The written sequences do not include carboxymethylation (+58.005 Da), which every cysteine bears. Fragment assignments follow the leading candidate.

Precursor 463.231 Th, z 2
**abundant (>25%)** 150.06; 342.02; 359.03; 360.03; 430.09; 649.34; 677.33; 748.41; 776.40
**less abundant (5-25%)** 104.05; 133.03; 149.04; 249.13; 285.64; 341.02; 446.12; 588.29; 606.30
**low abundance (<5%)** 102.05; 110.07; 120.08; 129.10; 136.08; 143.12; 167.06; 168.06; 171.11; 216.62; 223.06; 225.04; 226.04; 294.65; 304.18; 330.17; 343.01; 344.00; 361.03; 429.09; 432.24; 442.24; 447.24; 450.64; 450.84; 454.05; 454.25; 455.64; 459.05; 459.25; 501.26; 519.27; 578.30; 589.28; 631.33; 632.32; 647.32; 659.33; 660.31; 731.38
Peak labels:
- y1+, 150.06
- y2+, 249.13
- b2+, 304.18
- b3+, 432.24
- b4+, 519.27
- b5+, 606.30
- b6+, 677.33
- b7+, 776.40
- b4-H2O+, 501.26
- b5-H2O+, 588.29
- b5-H2O++, 294.65
- b6-H2O+, 659.33
- b6-NH3+, 660.31
- b6-H2O++, 330.17
- a5+, 578.30
- a6+, 649.34
- a7+, 748.41
- M immonium, 104.05
- F immonium, 120.08
Top hit: RFQSSAVM
Chance of being right: 0.99
Modifications: none | Monoisotopic mass: 924.4487 Da | Backbone bonds with an ion: 6 of 7 | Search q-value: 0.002 | Neutral mass: 924.447 Da | Specificity: one end was not made by the enzyme

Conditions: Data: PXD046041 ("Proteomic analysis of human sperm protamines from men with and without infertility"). Taxon: Homo sapiens. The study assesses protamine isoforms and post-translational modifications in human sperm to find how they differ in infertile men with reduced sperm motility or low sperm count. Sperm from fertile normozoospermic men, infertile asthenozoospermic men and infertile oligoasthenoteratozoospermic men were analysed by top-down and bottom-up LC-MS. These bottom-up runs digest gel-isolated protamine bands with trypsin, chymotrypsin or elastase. The sample: material: sperm; extract: acid-extracted protamines, gel bands of protamine 1 and 2. Enzymatic digestion was performed using chymotrypsin. The peptides were measured on Orbitrap Fusion Lumos.